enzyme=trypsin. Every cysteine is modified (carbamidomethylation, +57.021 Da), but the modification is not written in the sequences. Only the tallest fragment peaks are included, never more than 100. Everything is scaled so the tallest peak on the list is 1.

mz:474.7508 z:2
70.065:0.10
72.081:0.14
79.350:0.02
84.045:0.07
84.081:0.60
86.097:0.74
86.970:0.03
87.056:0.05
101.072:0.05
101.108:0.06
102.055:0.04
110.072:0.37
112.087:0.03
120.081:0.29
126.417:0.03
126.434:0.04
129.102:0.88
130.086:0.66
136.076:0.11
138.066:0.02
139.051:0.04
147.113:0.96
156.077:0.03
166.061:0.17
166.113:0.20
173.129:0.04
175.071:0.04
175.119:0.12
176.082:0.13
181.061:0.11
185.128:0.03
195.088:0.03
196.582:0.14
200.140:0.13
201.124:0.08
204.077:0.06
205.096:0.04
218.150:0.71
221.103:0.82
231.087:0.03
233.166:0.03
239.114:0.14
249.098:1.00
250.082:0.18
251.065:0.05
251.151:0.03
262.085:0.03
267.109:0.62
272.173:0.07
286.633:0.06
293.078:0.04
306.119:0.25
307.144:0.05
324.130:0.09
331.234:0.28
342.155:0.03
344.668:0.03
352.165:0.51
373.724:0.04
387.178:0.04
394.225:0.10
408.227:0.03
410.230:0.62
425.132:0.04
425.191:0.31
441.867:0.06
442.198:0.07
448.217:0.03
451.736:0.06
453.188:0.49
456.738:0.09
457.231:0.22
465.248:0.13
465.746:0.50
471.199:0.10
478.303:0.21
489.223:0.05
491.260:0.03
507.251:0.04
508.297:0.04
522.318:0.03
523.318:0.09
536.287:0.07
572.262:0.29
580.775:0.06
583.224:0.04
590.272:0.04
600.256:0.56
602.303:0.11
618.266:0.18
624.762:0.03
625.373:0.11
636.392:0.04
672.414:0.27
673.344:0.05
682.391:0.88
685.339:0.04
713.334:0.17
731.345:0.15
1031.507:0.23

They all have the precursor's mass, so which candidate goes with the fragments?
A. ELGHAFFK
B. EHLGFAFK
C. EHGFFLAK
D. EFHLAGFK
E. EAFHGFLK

Selected: C, EHGFFLAK. Matched b and y ions per candidate: 2 for A, 4 for B, 12 for C, 2 for D and 2 for E.

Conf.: 99%
Interpreted peaks: {"147.113": "y1", "218.150": "y2", "331.234": "y3", "478.303": "y4", "625.373": "y5", "682.391": "y6", "410.230": "y7++", "267.109": "b2", "324.130": "b3", "471.199": "b4", "618.266": "b5", "731.345": "b6", "129.102": "y1-H2O", "130.086": "y1-NH3", "200.140": "y2-H2O", "201.124": "y2-NH3", "249.098": "b2-H2O", "306.119": "b3-H2O", "453.188": "b4-H2O", "600.256": "b5-H2O", "713.334": "b6-H2O", "102.055": "a1", "239.114": "a2", "590.272": "a5", "465.746": "parent-H2O++", "185.128": "internal-LA", "195.088": "internal-HG", "205.096": "internal-GF", "342.155": "internal-HGF", "352.165": "internal-GFF", "408.227": "internal-FFL", "465.248": "internal-GFFL", "489.223": "internal-HGFF", "84.045": "immonium E-H2O", "84.081": "immonium K-NH3", "86.097": "immonium L/I", "101.108": "immonium K", "110.072": "immonium H", "120.081": "immonium F"}